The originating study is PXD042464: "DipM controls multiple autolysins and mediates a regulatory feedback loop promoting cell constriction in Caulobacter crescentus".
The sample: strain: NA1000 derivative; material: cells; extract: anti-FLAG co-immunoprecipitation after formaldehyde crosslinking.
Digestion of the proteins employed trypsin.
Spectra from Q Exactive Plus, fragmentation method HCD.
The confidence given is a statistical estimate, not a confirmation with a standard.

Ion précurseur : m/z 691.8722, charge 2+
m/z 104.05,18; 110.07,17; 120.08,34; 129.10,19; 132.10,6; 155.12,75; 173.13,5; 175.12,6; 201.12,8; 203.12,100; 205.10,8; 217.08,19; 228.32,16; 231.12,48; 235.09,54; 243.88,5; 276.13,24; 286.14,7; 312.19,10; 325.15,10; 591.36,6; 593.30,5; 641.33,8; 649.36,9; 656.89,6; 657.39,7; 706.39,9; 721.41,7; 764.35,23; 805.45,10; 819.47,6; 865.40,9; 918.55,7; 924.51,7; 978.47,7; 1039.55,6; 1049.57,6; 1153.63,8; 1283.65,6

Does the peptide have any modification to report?
None to report.

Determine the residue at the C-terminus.
Aspartate (D)

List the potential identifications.
VMLDGLLHGLVTD (confidence 99%)

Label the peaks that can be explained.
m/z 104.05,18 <imm. M>; 110.07,17 <imm. H>; 120.08,34 <unassigned>; 129.10,19 <unassigned>; 132.10,6 <unassigned>; 155.12,75 <unassigned>; 173.13,5 <int. VT-CO>; 175.12,6 <unassigned>; 201.12,8 <int. VT>; 203.12,100 <a2>; 205.10,8 <unassigned>; 217.08,19 <y2-H2O>; 228.32,16 <unassigned>; 231.12,48 <b2>; 235.09,54 <y2>; 243.88,5 <unassigned>; 276.13,24 <unassigned>; 286.14,7 <int. LDG>; 312.19,10 <unassigned>; 325.15,10 <unassigned>; 591.36,6 <unassigned>; 593.30,5 <unassigned>; 641.33,8 <y6>; 649.36,9 <unassigned>; 656.89,6 <unassigned>; 657.39,7 <unassigned>; 706.39,9 <unassigned>; 721.41,7 <unassigned>; 764.35,23 <unassigned>; 805.45,10 <unassigned>; 819.47,6 <unassigned>; 865.40,9 <unassigned>; 918.55,7 <unassigned>; 924.51,7 <y9>; 978.47,7 <unassigned>; 1039.55,6 <y10>; 1049.57,6 <b10>; 1153.63,8 <unassigned>; 1283.65,6 <y12>

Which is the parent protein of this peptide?
TetR-family transcriptional regulator (CCNA_01248, A0A0H3C8Z6), residues 199 to 211.

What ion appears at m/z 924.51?
You are looking at y9 at m/z 924.51, which corresponds to the last 9 residues (GLLHGLVTD), charge 1+.

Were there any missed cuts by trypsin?
None.